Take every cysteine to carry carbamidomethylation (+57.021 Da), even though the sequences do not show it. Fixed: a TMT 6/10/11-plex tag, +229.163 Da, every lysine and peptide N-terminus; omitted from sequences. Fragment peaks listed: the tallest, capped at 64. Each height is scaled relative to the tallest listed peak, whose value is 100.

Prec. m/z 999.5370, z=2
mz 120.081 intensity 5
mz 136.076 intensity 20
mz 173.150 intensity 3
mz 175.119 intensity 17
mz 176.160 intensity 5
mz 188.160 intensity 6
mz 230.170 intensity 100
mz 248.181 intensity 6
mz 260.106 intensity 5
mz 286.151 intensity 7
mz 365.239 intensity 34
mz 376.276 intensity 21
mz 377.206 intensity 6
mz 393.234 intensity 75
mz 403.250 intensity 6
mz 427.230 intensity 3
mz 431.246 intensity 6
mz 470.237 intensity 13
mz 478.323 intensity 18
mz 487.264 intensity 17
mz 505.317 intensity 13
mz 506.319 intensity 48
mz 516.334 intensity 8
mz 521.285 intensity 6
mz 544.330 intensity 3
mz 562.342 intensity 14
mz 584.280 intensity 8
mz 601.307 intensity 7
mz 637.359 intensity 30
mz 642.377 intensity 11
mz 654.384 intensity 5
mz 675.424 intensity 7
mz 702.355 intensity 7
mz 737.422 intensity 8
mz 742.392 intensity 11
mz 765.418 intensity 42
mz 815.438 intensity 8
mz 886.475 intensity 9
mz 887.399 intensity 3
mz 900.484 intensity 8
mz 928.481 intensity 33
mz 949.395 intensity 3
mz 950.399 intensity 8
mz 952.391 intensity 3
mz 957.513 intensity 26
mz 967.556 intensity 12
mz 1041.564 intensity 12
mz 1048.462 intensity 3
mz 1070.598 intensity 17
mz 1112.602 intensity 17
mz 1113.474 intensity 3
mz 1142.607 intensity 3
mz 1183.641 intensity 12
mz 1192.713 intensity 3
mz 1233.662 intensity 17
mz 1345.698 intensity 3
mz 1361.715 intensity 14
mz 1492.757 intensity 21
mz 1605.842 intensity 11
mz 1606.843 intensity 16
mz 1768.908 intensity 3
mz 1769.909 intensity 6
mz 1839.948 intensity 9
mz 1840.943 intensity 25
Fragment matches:
- 175.12: y1
- 487.26: y4
- 601.31: y5
- 702.36: y6
- 815.44: y7
- 886.48: y8
- 957.51: y9
- 1070.60: y10
- 1233.66: y11
- 1361.72: y12
- 1492.76: y13
- 1605.84: y14
- 393.23: b1
- 506.32: b2
- 637.36: b3
- 765.42: b4
- 928.48: b5
- 1041.56: b6
- 1112.60: b7
- 1183.64: b8
- 286.15: y2-NH3
- 470.24: y4-NH3
- 584.28: y5-NH3
- 365.24: a1
- 478.32: a2
- 737.42: a4
- 900.48: a5
- 260.11: internal-MQ
- 136.08: immonium Y
- 230.17: whole tag
- 1606.84: y14+i
Proposed peptides:
1. YIMQYIAAITNPSQR | 99%
Modified residues: only the fixed ones | Chemical formula: C87[13C]4H145N22[15N]O25S | Calculated mass: 1997.0607 Da | Precursor mass error: -0.6 ppm | Source protein: Unconventional myosin-Id (MYO1D, O94832) | Location: 114-128 | Organism: Homo sapiens | Measured neutral mass: 1997.059 Da | Residues whose order the peaks leave open: P12-Q14

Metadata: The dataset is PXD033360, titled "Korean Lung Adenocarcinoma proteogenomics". The specimen is from Homo sapiens. Experimental condition: material: lung tissue; clinical group: never-smoker lung adenocarcinoma without EGFR or ALK alteration; extract: tryptic peptides, high-pH reversed-phase fraction, global proteome; fraction: 20. Proteolysis: trypsin. The spectra come from Q Exactive, and fragmentation was by HCD.